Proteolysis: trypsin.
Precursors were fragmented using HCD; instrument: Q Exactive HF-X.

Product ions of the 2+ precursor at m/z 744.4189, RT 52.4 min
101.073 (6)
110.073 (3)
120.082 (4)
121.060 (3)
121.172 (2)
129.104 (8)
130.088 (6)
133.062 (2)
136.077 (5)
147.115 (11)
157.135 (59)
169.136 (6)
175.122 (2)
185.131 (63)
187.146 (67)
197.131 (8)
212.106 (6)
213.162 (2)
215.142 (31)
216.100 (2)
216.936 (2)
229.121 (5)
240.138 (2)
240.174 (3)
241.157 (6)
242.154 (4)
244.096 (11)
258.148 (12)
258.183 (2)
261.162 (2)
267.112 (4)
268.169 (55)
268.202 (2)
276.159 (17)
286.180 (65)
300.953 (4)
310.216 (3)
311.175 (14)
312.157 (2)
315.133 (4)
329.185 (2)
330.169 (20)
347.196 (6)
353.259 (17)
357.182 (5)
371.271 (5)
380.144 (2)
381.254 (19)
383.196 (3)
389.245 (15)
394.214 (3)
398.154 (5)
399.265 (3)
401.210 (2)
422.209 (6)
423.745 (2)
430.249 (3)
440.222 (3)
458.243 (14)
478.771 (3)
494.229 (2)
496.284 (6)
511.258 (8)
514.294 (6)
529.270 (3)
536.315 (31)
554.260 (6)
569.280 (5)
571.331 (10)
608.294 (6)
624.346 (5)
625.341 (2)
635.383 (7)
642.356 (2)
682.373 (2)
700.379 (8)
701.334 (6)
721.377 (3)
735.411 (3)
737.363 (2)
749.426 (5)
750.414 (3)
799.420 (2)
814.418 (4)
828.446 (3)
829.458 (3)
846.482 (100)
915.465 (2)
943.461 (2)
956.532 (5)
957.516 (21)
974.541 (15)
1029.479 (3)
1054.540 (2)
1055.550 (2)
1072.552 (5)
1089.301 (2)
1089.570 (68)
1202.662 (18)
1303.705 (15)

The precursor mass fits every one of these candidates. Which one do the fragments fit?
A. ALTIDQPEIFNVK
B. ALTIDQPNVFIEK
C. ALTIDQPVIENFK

The answer is B, ALTIDQPNVFIEK. b and y ions that find a matching peak: 13 for A, 17 for B and 13 for C.

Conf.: 0.99
Marked peaks: {"y1": 147.115, "y2": 276.159, "y3": 389.245, "y4": 536.315, "y5": 635.383, "y6": 749.426, "y7": 846.482, "y7++": 423.745, "y8": 974.541, "y9": 1089.570, "y10": 1202.662, "y11": 1303.705, "b2": 185.131, "b3": 286.180, "b4": 399.265, "b5": 514.294, "b6": 642.356, "y1-H2O": 129.104, "y1-NH3": 130.088, "y2-H2O": 258.148, "y7-NH3": 829.458, "y8-H2O": 956.532, "y8-NH3": 957.516, "y8-H2O++": 478.771, "y9-NH3": 1072.552, "y12-NH3++": 700.379, "b3-H2O": 268.169, "b4-H2O": 381.254, "b5-H2O": 496.284, "b6-H2O": 624.346, "a2": 157.135, "a3": 258.183, "a4": 371.271, "parent-H2O++": 735.411, "internal-LT-CO": 187.146, "internal-LT-H2O": 197.131, "internal-PN": 212.106, "internal-LT": 215.142, "internal-DQ-CO": 216.100, "internal-ID": 229.121, "internal-DQ": 244.096, "internal-FI": 261.162, "internal-PNV": 311.175, "internal-TID-H2O": 312.157, "internal-TID": 330.169, "internal-IDQ": 357.182, "internal-PNVF": 458.243, "internal-PNVFI": 571.331, "immonium Q": 101.073, "immonium F": 120.082}
Likely also present: HEMPIITTGDYELLDSKDDQVYAYR, 4+, precursor 743.87. Ions: y1 175.122, b2 267.112, b3 398.154, b5 608.294, b6 721.377, y6 799.420, y8 1029.479